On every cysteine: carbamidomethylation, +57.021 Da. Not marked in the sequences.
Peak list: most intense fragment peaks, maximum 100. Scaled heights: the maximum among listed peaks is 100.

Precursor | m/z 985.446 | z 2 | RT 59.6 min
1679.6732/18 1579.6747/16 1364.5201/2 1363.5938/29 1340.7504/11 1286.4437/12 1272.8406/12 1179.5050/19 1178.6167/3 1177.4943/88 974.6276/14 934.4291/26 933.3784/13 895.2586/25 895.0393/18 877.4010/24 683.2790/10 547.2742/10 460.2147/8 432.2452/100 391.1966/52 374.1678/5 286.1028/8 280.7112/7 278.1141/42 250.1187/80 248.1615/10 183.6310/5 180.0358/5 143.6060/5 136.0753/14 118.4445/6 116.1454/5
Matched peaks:
m/z 136.0753: imm(Y)
m/z 248.1615: y2
m/z 250.1187: a2
m/z 278.1141: b2
m/z 374.1678: b3-NH3
m/z 391.1966: b3
m/z 432.2452: y4
m/z 460.2147: b4-H2O
m/z 547.2742: y5
m/z 877.4010: y8
m/z 934.4291: y9
m/z 1177.4943: y11
m/z 1363.5938: y13
m/z 1579.6747: y15
Best match: NYLSESVDQGGCLDPSTK (prob. 0.99)
PTMs: only the fixed ones
Molecular formula: C81H128N22O33S
Intensity explained: 72%
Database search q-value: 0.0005
Source protein: Uncharacterized protein (NEST:bs08h12, Q8IPV8)
Protein positions: 72-89
Organism: Drosophila melanogaster
Observed mass: 1968.877 Da
Order not shown by the fragments: N1-Y2, S4-E5, S6-V7, D8-Q9, G11-L13, P15-S16, T17-K18

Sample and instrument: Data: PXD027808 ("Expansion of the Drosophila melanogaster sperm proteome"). The sample was taken from Drosophila melanogaster. Conditions of this sample: strain: w1118; material: sperm from seminal vesicles; time: 7 days old; medium: cornmeal medium. The protease here was trypsin. The spectra were recorded on Q Exactive.